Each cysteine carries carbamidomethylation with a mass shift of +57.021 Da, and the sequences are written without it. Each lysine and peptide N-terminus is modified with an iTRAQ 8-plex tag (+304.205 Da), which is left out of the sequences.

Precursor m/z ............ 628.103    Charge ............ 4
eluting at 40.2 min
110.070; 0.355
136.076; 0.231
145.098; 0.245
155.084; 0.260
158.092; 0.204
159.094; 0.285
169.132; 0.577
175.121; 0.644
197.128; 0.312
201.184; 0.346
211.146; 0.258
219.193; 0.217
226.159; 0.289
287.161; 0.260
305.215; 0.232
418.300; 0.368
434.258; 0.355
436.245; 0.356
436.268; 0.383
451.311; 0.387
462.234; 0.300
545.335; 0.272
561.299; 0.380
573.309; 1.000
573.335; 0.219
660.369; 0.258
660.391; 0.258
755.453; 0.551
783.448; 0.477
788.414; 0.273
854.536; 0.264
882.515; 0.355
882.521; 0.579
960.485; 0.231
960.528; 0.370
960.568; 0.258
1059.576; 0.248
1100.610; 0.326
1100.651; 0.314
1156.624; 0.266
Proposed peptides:
1) MHPLVFAPGVPVTAQVVGTER: secure, 99%
Formula: C107[13C]7H185N30[15N]O30S | Bond coverage: 13 of 20 | Protein: Phospholipase (PLD2, A0ABI7ZX05)
Annotation: H immonium at 110.070, y1-NH3 at 158.092, internal-VP-CO at 169.132, y1 at 175.121, internal-VP at 197.128, internal-PL at 211.146, b2^2 at 287.161, b1 at 436.245, y4 at 462.234, y5 at 561.299, b2 at 573.309, y6 at 660.369, a4 at 755.453, b4 at 783.448, y7 at 788.414, b5 at 882.515, y9 at 960.528, y10 at 1059.576, b7 at 1100.610, y11 at 1156.624

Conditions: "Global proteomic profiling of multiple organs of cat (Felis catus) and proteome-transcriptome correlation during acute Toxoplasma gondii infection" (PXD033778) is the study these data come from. The origin of the sample is Felis catus. Sample details: time: 7 days post-infection. The protease used was trypsin. The experiment used TripleTOF 5600 as its mass spectrometer.